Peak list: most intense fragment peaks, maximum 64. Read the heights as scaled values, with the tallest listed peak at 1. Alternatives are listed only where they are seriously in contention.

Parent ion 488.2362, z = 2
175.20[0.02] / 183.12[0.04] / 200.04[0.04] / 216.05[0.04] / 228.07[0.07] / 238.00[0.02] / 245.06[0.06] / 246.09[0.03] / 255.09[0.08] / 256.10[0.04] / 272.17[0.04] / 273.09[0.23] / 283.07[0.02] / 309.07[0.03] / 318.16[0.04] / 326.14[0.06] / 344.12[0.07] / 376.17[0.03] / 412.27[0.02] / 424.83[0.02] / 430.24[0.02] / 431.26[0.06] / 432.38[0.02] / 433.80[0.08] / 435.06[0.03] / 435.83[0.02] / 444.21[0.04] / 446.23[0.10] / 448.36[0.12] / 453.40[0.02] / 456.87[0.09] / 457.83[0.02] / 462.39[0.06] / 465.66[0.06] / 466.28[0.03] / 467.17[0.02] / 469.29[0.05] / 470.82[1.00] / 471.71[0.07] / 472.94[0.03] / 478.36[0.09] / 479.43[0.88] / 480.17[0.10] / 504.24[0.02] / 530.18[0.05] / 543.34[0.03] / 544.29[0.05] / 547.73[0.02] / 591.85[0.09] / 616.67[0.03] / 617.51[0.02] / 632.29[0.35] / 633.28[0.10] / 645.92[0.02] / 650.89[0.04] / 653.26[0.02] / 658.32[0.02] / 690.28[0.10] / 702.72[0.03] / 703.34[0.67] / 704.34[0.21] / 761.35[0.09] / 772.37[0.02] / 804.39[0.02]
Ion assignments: 479.43 is prec-H2O^2+; 703.34 is y6; 632.29 is y5; 273.09 is b2; 704.34 is y6 iso1; 633.28 is y5 iso1; 446.23 is y4; 480.17 is prec-NH3^2+; 255.09 is b2-H2O; 344.12 is b3; 245.06 is a2; 326.14 is b3-H2O; 530.18 is b4; 318.16 is y3; 772.37 is b6; 658.32 is b5
Sequence: [Carbamidomethyl]-NTAWQNGK 65%
Measured neutral mass: 974.458 Da

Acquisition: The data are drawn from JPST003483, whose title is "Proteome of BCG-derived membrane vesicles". Species of origin: Mycobacterium tuberculosis variant bovis BCG. Recorded for this sample: strain: BCG; material: membrane vesicles; extract: SDS-PAGE in-gel tryptic digest. Peptides were produced with trypsin as the protease. Spectra were acquired on LTQ Orbitrap Velos Pro. Fragment tolerance: 0.5 m/z.